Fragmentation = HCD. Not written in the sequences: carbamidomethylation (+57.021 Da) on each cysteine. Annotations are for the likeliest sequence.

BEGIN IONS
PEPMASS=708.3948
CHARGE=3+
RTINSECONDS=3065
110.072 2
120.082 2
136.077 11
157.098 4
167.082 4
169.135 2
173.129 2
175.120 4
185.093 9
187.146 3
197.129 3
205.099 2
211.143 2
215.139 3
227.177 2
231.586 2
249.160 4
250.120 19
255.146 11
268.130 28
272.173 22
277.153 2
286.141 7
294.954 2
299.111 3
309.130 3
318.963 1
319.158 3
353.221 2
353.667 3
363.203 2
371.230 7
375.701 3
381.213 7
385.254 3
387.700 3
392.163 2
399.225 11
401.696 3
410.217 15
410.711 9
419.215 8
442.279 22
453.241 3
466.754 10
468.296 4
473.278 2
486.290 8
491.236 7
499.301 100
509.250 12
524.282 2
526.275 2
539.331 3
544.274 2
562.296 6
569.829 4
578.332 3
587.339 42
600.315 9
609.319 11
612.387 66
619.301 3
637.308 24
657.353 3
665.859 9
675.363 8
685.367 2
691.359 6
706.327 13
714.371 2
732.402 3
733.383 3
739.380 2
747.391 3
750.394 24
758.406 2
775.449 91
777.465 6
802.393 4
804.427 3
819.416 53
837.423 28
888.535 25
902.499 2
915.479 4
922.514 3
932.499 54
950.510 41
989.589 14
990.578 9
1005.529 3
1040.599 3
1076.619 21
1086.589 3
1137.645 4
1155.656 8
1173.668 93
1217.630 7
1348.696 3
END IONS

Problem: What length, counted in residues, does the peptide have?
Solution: 20 amino acid residues.

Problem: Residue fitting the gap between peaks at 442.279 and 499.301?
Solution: For a gap of 57.022, the match is glycine (G), with residue mass 57.021.

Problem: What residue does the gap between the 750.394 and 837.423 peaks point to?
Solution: The distance between the peaks is 87.029, which fits the residue mass of serine (S), 87.032.

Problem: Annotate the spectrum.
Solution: 175.120 is y1 +R; 272.173 is y2 +P; 385.254 is y3 +L; 442.279 is y4 +G; 499.301 is y5 +G; 612.387 is y6 +L; 775.449 is y7 +Y; 888.535 is y8 +L; 989.589 is y9 +T; 1076.619 is y10 +S; 1173.668 is y11 +P; 587.339 is y11 2+; 309.130 is b3 +NGH; 509.250 is b5 +TV; 637.308 is b6 +Q; 319.158 is b6 2+; 750.394 is b7 +L; 375.701 is b7 2+; 837.423 is b8 +S; 419.215 is b8 2+; 950.510 is b9 +L; 524.282 is b10 2+ +P; 255.146 is y2-NH3; 486.290 is y9-H2O 2+; 1155.656 is y11-H2O; 578.332 is y11-H2O 2+; 491.236 is b5-H2O; 619.301 is b6-H2O; 819.416 is b8-H2O; 932.499 is b9-H2O; 466.754 is b9-H2O 2+; 1217.630 is b12-H2O; 609.319 is b12-H2O 2+; 665.859 is b13-H2O 2+; 747.391 is b14-H2O 2+; 804.427 is b15-NH3 2+; 922.514 is a9; 157.098 is int. PS-CO; 167.082 is int. PS-H2O; 185.093 is int. PS; 187.146 is int. TL-CO; 197.129 is int. TL-H2O; 211.143 is int. LP; 215.139 is int. TL; 268.130 is int. PST-H2O; 286.141 is int. PST; 399.225 is int. LPST; 110.072 is imm(H); 136.077 is imm(Y)

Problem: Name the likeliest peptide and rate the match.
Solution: NGHTVQLSLPSTLYLGGLPR (very high, 99%)